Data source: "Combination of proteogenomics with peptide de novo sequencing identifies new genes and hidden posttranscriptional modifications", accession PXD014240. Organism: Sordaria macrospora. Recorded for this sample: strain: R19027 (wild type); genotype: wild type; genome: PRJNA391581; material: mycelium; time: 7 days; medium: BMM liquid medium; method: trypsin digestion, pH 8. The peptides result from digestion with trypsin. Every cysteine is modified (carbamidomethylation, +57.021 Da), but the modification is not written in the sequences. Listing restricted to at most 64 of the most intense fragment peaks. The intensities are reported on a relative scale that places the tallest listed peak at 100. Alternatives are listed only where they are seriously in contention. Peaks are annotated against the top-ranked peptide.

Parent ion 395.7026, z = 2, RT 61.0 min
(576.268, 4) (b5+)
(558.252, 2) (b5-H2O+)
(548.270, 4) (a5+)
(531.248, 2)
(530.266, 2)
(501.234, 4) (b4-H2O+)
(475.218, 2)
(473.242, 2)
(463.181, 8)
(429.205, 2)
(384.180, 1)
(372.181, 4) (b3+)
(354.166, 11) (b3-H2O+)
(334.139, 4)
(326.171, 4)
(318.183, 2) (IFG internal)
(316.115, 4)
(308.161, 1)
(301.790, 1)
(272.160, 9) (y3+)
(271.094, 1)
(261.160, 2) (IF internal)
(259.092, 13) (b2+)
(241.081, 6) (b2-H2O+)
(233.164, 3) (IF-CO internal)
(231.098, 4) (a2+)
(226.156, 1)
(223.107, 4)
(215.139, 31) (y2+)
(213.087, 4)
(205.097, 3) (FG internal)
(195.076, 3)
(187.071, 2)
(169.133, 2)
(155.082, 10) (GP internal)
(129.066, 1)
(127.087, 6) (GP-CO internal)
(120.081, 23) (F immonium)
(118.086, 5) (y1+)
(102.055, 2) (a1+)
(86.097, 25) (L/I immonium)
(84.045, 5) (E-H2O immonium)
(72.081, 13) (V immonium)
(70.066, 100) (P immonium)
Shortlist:
#1 EEIFGPV | fairly high, 95%
Formula: C37H55N7O12 | Calculated mass: 789.3909 Da | Explained intensity: 85% | Bond coverage: 5 of 6 | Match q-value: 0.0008 | Observed mass: 789.391 Da | Cleavage: one end was not made by the enzyme